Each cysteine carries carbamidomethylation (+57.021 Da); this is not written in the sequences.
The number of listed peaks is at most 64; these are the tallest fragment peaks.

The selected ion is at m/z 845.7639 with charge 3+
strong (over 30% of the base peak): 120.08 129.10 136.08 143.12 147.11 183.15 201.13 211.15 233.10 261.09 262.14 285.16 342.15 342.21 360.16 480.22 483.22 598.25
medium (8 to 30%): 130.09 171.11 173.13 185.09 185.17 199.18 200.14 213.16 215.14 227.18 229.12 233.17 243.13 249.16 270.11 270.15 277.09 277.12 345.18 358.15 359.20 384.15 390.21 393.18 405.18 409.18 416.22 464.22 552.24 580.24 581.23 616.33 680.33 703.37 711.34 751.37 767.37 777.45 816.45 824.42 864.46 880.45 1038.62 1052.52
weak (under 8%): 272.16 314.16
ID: unidentified
Measured neutral mass: 2534.270 Da

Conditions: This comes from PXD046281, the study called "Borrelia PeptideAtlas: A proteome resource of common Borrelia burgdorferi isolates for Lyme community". Material from Borreliella burgdorferi was analysed. Sample conditions: strain: B31; time: stationary phase; method: Q Exactive.